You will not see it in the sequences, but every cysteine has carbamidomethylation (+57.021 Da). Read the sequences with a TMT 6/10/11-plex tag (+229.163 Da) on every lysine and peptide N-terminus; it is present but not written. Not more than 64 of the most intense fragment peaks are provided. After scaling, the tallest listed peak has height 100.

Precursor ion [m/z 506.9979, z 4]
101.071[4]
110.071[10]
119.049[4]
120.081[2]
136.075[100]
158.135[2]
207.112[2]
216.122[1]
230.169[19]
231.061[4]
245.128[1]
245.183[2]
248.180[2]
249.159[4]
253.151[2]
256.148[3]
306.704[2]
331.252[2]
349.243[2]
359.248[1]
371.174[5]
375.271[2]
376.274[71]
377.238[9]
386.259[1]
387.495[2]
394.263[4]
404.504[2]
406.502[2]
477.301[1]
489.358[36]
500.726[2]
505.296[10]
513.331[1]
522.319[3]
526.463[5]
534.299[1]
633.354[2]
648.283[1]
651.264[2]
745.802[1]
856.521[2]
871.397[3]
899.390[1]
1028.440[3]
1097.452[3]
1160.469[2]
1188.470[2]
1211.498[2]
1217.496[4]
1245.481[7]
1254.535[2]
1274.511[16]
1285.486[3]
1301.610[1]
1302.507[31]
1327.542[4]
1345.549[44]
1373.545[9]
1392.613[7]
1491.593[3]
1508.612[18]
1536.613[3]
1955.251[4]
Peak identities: {"Q immonium": 101.071, "F immonium": 120.081, "Y immonium": 136.075, "tag ion": 230.169, "y2^2": 245.183, "a1": 349.243, "y1-NH3": 359.248, "y1": 376.274, "b1": 377.238, "a2": 477.301, "y2": 489.358, "b2": 505.296, "b3": 633.354, "y9^2": 648.283, "b6": 1028.440, "a7": 1160.469, "b7": 1188.470, "a8": 1217.496, "b8": 1245.481, "a9": 1274.511, "b9-NH3": 1285.486, "b9": 1302.507, "a10": 1345.549, "b10": 1373.545, "y10": 1392.613, "a11": 1508.612, "b11": 1536.613}
Likeliest peptide: FQQPMECGGAYLK plus a potassium ion in place of a proton (+37.956 Da), site not determined
Confidence in the match: 90%
From protein: Calnexin (NEMVEDRAFT_v1g80092, A7RFV3)
Species: Nematostella vectensis
Neutral mass: 2023.962 Da

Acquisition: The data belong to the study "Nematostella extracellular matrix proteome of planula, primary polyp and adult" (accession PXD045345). The sample was taken from Nematostella vectensis. Conditions of this sample: material: decellularized mesoglea (extracellular matrix). The digesting enzyme was trypsin. MS/MS acquired on Q Exactive.